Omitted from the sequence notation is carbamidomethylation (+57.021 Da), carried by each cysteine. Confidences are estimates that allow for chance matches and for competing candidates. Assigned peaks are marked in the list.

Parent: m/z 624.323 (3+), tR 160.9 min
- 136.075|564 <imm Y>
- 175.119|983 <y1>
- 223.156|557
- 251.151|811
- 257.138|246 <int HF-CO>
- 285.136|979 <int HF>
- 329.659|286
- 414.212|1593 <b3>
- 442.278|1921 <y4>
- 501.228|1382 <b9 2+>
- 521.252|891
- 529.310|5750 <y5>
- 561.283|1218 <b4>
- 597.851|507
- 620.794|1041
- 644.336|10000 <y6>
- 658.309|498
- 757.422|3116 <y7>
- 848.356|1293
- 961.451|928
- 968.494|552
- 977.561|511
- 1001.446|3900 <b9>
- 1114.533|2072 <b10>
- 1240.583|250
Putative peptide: LYHFPNGGDLIDSPGIR
Confidence: good, 90%
Other candidates: none close
Formula: C85H127N23O25
Cleavages seen: 8 of 16
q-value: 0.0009
Organism: Pseudomonas putida
Precursor neutral mass: 1869.947 Da
Order taken from the database: L1-H3, P5-D9, P14-I16

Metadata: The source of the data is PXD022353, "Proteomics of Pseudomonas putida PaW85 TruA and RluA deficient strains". The sample originates from Pseudomonas putida KT2440. The sample was digested using trypsin. The experiment used LTQ Orbitrap XL as its mass spectrometer.